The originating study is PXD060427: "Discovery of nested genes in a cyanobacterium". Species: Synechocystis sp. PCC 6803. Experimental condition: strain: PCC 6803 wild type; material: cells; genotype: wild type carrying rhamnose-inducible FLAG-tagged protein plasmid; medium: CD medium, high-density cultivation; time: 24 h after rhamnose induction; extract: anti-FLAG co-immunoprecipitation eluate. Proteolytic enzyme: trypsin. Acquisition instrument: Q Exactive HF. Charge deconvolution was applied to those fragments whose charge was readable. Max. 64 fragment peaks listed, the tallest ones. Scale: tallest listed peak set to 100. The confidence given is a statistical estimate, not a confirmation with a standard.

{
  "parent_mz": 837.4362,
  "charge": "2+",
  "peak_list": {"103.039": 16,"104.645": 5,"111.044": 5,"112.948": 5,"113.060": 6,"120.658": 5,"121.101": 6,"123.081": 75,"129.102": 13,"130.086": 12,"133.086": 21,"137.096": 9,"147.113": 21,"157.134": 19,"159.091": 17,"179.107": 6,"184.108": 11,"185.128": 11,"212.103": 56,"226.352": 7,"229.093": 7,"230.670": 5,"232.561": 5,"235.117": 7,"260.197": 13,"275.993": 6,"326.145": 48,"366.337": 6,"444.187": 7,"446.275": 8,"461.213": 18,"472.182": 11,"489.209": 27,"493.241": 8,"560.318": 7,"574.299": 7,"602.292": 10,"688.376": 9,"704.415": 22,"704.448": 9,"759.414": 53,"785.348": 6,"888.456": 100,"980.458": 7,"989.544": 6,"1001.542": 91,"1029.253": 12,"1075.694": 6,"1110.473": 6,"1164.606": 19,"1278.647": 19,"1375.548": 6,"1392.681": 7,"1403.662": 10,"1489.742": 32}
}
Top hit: LAPNNYIEAQNWLK
Estimated confidence: 99%
PTMs: none | Theoretical neutral mass: 1672.8573 Da | Mass error: +0.3 ppm | Share of listed intensity explained: 66% | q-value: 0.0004 | Source protein: Photosystem I assembly protein Ycf3 (ycf3, P74063) | Position in protein: 149-162 | Protein's organism: Synechocystis sp. | Residues whose order the peaks leave open: L1-A2
Fragment assignments: 147.11 y1 | 260.20 y2 | 446.28 y3 | 560.32 y4 | 688.38 y5 | 759.41 y6 | 888.46 y7 | 1001.54 y8 | 1164.61 y9 | 1278.65 y10 | 1392.68 y11 | 1489.74 y12 | 185.13 b2 | 129.10 y1-H2O | 130.09 y1-NH3 | 493.24 b5-NH3 | 157.13 a2 | 184.11 internal PN-CO | 212.10 internal PN | 229.09 internal NN | 326.15 internal PNN | 489.21 internal PNNY | 602.29 internal PNNYI | 159.09 imm W